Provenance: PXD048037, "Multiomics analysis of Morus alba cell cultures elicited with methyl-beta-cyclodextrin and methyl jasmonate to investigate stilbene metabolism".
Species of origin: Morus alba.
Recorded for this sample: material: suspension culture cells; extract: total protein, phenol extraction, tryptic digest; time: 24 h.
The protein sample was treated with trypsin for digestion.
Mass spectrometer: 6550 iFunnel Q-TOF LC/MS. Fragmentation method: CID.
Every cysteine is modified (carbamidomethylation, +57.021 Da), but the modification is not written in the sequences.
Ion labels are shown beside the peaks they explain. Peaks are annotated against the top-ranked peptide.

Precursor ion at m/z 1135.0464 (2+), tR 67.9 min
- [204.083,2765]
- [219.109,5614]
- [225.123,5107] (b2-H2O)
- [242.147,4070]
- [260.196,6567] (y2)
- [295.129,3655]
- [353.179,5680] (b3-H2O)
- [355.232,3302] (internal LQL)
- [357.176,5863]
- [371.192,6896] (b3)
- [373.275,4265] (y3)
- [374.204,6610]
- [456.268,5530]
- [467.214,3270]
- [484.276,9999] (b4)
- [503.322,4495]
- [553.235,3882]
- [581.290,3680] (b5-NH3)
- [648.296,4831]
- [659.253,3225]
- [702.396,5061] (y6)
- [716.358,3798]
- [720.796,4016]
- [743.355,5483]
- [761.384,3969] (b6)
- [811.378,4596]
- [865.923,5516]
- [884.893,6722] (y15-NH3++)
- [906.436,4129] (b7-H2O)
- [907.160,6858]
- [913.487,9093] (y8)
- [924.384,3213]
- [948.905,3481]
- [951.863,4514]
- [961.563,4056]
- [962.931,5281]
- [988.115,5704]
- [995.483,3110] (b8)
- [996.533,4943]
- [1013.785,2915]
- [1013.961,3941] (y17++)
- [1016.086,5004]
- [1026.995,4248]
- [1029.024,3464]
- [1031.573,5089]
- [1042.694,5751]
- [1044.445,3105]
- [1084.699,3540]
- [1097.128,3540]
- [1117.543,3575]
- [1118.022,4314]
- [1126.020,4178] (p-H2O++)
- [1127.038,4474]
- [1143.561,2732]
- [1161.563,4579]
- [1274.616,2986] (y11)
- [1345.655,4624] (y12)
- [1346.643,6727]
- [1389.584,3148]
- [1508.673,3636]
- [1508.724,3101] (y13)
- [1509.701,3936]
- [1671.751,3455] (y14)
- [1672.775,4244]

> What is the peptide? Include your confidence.
ELQLNYYANSCPNAEEIIK
Est. probability: 99%

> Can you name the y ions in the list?
y2, y3, y6, y8, y11, y12, y13, y14 and y17.

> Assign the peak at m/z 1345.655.
It is y12 at m/z 1345.655: the last 12 residues (ANSCPNAEEIIK), charge 1+.

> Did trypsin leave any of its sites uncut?
No site was missed.

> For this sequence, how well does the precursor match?
m/z calculated: 1135.0439. Resulting error: +2.2 ppm.